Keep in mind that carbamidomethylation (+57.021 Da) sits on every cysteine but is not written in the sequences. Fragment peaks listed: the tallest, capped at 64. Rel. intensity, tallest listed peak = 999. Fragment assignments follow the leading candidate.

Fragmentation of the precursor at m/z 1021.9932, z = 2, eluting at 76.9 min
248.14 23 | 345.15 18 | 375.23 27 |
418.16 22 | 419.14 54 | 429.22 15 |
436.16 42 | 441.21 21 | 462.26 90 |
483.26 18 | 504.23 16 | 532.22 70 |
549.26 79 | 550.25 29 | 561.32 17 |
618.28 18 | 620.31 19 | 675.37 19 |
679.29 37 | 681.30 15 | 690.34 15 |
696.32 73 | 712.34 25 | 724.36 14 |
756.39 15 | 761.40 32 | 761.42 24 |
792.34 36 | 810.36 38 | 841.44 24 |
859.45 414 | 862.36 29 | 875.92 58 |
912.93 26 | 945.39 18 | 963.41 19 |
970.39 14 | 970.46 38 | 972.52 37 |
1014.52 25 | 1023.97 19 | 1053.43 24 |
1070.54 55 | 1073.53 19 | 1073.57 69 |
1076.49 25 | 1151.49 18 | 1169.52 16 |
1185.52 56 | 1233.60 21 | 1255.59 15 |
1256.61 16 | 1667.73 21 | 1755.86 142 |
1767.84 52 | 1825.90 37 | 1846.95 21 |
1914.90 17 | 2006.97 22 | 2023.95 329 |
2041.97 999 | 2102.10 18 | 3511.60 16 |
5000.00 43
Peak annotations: a2 at 248.14, y3 at 375.23, b3-NH3 at 419.14, b3 at 436.16, y4 at 462.26, b4-NH3 at 532.22, b4 at 549.26, y5 at 561.32, y6 at 675.37, b5-NH3 at 679.29, b5 at 696.32, b6-H2O at 792.34, b6 at 810.36, y8-H2O at 841.44, y8 at 859.45, y15-NH3²⁺ at 875.92, b7 at 970.39, y9 at 972.52, b8-H2O at 1053.43, y10 at 1073.57, y11 at 1233.60, y15 at 1767.84, y16 at 1914.90
Potential peptides:
  QFCIFNCTLPSNVSIDK [confident, 99%]
Mods: only the fixed ones | Precursor mass error: +5.7 ppm | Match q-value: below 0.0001

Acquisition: The sample under study is from Adineta vaga. Digestion was done with trypsin. Source instrument: timsTOF Pro.